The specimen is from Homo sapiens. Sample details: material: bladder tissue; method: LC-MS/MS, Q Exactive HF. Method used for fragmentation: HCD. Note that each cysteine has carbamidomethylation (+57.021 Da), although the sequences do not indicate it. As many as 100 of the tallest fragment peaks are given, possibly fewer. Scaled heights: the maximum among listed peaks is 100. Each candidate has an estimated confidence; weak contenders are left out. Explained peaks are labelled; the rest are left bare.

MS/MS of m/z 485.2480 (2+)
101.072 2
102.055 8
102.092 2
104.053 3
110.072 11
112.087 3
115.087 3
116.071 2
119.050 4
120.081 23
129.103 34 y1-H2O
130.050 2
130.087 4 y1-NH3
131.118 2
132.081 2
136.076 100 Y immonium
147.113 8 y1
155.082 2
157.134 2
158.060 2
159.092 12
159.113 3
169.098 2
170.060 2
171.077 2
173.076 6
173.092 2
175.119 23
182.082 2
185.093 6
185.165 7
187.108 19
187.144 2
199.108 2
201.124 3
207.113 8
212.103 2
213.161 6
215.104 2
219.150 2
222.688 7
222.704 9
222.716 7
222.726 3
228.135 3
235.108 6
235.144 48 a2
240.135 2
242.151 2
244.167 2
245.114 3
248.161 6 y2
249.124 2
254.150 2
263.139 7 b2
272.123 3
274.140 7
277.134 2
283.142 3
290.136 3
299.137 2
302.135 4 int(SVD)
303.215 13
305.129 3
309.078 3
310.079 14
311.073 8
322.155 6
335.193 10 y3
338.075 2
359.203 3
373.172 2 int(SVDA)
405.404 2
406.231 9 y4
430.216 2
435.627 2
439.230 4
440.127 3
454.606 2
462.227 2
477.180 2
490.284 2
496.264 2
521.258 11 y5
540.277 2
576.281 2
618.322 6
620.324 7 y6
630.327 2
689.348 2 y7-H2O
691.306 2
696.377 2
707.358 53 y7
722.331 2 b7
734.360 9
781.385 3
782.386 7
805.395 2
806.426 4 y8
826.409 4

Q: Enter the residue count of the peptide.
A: The peptide has 9 residues.

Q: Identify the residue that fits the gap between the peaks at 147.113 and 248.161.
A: With a residue mass of 101.048, threonine (T) matches the gap of 101.048.

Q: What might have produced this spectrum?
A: YVSVDASTK, very strong

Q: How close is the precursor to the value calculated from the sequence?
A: m/z (calc) = 485.2480; error = 0.0 ppm.

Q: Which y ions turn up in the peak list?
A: y1, y2, y3, y4, y5, y6, y7 and y8.

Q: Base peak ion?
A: The signal at m/z 136.076 is annotated Y immonium: the immonium ion of tyrosine.